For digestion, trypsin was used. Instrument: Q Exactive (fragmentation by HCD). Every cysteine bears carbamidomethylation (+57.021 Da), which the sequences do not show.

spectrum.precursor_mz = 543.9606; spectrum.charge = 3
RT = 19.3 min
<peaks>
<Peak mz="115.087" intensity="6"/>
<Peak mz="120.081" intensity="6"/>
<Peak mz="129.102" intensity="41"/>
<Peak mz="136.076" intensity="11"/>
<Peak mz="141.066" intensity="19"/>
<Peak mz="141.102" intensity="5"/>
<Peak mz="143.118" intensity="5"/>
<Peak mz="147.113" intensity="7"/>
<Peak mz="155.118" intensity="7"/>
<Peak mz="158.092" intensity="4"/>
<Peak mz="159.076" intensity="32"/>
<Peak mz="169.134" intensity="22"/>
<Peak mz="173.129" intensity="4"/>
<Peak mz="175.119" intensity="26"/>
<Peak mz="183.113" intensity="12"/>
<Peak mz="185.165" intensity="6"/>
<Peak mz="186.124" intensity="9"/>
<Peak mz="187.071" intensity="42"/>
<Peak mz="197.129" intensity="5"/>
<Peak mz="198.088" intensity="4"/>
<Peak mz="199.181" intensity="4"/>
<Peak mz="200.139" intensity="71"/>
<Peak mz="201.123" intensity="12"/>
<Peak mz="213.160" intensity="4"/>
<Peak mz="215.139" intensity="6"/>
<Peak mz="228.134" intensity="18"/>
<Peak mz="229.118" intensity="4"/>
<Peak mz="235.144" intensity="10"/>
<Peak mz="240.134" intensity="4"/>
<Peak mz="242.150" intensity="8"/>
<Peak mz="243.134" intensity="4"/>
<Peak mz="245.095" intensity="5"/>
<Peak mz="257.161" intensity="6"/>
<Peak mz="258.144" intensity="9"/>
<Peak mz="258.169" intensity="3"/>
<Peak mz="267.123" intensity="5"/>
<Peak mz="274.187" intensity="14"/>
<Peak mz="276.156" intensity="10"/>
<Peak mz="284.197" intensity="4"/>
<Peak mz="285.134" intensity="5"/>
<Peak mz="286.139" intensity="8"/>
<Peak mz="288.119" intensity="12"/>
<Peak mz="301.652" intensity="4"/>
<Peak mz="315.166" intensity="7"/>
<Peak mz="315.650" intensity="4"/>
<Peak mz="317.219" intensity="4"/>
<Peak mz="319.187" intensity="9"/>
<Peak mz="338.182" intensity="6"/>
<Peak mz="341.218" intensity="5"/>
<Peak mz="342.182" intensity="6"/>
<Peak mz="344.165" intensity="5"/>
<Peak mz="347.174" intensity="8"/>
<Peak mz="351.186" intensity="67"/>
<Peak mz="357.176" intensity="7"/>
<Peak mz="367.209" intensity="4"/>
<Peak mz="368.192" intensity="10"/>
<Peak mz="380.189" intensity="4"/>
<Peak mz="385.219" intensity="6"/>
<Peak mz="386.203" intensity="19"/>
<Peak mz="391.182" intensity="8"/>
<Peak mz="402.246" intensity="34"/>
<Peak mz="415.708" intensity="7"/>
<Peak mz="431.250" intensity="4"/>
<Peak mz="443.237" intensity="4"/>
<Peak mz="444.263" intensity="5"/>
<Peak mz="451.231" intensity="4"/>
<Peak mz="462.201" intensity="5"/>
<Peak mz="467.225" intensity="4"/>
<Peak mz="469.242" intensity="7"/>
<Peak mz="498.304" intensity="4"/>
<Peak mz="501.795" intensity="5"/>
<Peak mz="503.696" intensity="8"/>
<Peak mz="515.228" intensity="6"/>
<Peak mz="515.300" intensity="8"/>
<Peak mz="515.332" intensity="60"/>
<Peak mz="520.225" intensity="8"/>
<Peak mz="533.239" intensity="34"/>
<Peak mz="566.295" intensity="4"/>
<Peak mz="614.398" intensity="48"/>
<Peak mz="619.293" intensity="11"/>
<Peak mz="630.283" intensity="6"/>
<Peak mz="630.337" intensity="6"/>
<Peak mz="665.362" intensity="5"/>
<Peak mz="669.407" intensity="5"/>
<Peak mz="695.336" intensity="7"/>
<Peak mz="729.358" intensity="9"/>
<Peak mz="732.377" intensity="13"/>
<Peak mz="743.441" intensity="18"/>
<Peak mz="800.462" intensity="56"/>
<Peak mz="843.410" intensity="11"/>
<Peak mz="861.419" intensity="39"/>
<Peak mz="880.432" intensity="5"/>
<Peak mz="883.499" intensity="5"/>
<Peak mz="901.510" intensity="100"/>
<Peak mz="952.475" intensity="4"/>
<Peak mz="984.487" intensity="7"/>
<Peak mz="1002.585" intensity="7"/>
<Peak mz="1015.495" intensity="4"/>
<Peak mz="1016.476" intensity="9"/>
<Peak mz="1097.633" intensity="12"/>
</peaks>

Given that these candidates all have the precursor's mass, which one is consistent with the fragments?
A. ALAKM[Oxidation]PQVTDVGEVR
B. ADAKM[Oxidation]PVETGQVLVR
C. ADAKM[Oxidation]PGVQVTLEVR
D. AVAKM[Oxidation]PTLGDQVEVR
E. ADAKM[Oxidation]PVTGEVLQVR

E - ADAKM[Oxidation]PVTGEVLQVR.

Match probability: 0.99
Assigned peaks: 901.510 -> y8; 200.139 -> AK internal; 515.332 -> y4; 800.462 -> y7; 614.398 -> y5; 187.071 -> b2; 402.246 -> y3; 533.239 -> b5; 159.076 -> a2; 175.119 -> y1; 169.134 -> PV-CO internal; 386.203 -> b4; 743.441 -> y6; 228.134 -> QV internal; 274.187 -> y2; 1097.633 -> y10; 183.113 -> VT-H2O internal; 288.119 -> TGE internal; 201.123 -> VT internal; 368.192 -> b4-H2O; 1016.476 -> b10; 258.144 -> VTG internal; 729.358 -> b7; 242.150 -> LQ internal; 286.139 -> GEV internal; 347.174 -> AKM[Oxidation] internal; 315.166 -> DAK internal; 415.708 -> b8²⁺; 469.242 -> b5-CH4SO; 185.165 -> VL-CO internal; 385.219 -> y3-NH3; 515.228 -> b5-H2O; 257.161 -> y2-NH3; 267.123 -> b5²⁺; 344.165 -> M[Oxidation]PV internal; 665.362 -> b7-CH4SO; 245.095 -> M[Oxidation]P internal; 462.201 -> DAKM[Oxidation] internal; 341.218 -> VLQ internal; 883.499 -> y8-H2O; 197.129 -> PV internal; 213.160 -> VL internal; 158.092 -> y1-NH3; 315.650 -> b6²⁺; 240.134 -> VTG-H2O internal; 229.118 -> EV internal; 498.304 -> y4-NH3; 566.295 -> b6-CH4SO; 173.129 -> VT-CO internal; 952.475 -> b10-CH4SO; 258.169 -> y4²⁺